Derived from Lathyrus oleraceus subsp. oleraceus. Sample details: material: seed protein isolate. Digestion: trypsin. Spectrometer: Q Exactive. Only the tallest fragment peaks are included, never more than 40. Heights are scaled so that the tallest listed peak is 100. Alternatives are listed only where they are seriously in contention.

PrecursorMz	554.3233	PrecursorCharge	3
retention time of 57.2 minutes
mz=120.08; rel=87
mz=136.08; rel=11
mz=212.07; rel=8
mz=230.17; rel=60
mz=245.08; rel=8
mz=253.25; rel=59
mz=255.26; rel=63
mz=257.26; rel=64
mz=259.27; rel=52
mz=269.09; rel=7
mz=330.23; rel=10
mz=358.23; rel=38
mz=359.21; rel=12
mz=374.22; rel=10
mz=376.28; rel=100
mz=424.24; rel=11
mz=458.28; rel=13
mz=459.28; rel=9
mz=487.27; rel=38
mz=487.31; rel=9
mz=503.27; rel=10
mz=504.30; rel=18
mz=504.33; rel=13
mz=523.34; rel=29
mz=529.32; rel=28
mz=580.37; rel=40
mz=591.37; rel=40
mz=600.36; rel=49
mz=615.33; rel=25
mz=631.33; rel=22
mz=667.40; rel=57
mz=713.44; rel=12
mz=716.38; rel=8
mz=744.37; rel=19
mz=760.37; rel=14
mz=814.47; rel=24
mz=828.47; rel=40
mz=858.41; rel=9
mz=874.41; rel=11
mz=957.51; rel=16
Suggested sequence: [+229.1629]-EVAALDELSQK[+229.1629]
Confidence in the match: near certain, 99%
Not ruled out: nothing close
Modified residues: a TMT 6/10/11-plex tag on the N-terminus and a TMT 6/10/11-plex tag on K11
Molecular formula: C67[13C]8H127N15[15N]2O24
Precursor mass error: +1.9 ppm
Matched intensity: 34%
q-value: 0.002
Species: Pisum sativum
Stretches of unproven order: none
What each peak is:
mz=120.08; rel=87; ion=unknown
mz=136.08; rel=11; ion=unknown
mz=212.07; rel=8; ion=unknown
mz=230.17; rel=60; ion=cleaved tag
mz=245.08; rel=8; ion=unknown
mz=253.25; rel=59; ion=unknown
mz=255.26; rel=63; ion=unknown
mz=257.26; rel=64; ion=unknown
mz=259.27; rel=52; ion=unknown
mz=269.09; rel=7; ion=unknown
mz=330.23; rel=10; ion=unknown
mz=358.23; rel=38; ion=unknown
mz=359.21; rel=12; ion=b1
mz=374.22; rel=10; ion=unknown
mz=376.28; rel=100; ion=y1
mz=424.24; rel=11; ion=unknown
mz=458.28; rel=13; ion=b2
mz=459.28; rel=9; ion=unknown
mz=487.27; rel=38; ion=unknown
mz=487.31; rel=9; ion=y2-NH3
mz=503.27; rel=10; ion=unknown
mz=504.30; rel=18; ion=unknown
mz=504.33; rel=13; ion=y2
mz=523.34; rel=29; ion=unknown
mz=529.32; rel=28; ion=b3
mz=580.37; rel=40; ion=unknown
mz=591.37; rel=40; ion=y3
mz=600.36; rel=49; ion=b4
mz=615.33; rel=25; ion=unknown
mz=631.33; rel=22; ion=unknown
mz=667.40; rel=57; ion=unknown
mz=713.44; rel=12; ion=b5
mz=716.38; rel=8; ion=unknown
mz=744.37; rel=19; ion=unknown
mz=760.37; rel=14; ion=unknown
mz=814.47; rel=24; ion=unknown
mz=828.47; rel=40; ion=b6
mz=858.41; rel=9; ion=unknown
mz=874.41; rel=11; ion=unknown
mz=957.51; rel=16; ion=b7